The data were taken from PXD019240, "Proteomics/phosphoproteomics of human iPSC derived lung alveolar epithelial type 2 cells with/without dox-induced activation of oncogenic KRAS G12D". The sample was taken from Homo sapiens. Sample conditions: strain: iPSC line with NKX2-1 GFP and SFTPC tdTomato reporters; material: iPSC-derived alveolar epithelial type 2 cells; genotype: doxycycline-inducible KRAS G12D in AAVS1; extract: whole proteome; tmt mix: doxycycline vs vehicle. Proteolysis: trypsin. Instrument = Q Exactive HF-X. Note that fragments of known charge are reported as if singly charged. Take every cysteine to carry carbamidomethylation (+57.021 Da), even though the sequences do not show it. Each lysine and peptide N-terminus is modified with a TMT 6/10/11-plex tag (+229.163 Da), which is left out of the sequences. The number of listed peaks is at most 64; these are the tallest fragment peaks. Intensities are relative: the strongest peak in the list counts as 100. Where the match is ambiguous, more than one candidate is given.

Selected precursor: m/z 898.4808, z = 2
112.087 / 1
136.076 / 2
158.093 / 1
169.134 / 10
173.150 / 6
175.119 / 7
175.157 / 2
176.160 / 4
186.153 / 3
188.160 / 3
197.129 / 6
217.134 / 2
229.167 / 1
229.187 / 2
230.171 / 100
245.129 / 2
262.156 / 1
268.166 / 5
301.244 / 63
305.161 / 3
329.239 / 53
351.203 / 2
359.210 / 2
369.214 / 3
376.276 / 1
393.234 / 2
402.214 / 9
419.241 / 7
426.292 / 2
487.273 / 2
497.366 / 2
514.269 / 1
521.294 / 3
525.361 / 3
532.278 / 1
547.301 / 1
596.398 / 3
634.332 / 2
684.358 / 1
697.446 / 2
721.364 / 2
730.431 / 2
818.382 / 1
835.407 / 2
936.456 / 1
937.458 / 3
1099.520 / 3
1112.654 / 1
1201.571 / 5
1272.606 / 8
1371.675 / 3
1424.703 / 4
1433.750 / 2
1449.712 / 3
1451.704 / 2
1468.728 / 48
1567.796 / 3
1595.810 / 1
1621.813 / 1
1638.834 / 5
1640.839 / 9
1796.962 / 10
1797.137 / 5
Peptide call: VPVATYTNSSQPFR
P(correct): 99%
Modified residues: only the fixed ones
Calculated monoisotopic mass: 1794.9467 Da
Error: +0.2 ppm
Cleavages seen: 12 of 13
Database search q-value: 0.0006
Species: Homo sapiens
Measured neutral mass: 1794.947 Da
Annotation:
intact tag	230.171
a1	301.244
b1	329.239
y3-NH3	402.214
y1	175.119
y3	419.241
internal-PVA	268.166
y9	1099.520
b3	525.361
y13-H2O	1449.712
b4	596.398
internal-PVAT	369.214
y2-NH3	305.161
y7	835.407
Y immonium	136.076
b2	426.292
b5	697.446
y5	634.332
y6	721.364
a3	497.366
y8	936.456
y4	547.301
y1-NH3	158.093
y7-NH3	818.382
R-NH3 immonium	112.087
internal-PVATY	532.278